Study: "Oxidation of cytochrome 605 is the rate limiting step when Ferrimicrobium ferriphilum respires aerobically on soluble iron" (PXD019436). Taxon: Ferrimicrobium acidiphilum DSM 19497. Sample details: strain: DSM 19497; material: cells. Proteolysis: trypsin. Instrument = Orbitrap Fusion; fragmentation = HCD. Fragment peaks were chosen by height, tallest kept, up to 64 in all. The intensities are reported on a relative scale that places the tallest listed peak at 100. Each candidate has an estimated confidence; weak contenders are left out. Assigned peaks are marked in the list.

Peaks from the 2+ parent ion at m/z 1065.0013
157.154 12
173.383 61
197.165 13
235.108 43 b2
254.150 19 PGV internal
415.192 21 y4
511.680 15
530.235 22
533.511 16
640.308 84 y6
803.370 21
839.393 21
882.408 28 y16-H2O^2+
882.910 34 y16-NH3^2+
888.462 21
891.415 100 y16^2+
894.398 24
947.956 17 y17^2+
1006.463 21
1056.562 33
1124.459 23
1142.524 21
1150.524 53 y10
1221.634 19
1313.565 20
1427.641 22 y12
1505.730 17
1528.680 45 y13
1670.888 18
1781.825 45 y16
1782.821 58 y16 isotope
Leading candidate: YALPGVTNYFDFTPQHTAS, 0.90
Modified residues: none
Precursor mass error: -1.0 ppm
Intensity explained: 59%
Cleavages seen: 7 of 18
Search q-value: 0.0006
From protein: Cytochrome c oxidase subunit 2 (ctaC1, A0A0D8FYN9)
Position in protein: 202-220
Protein's organism: Ferrimicrobium acidiphilum
Termini: one end was not made by the enzyme
Order not shown by the fragments: Y1-A2, P4-V6, N8-Y9, F10-T13, P14-Q15, H16-S19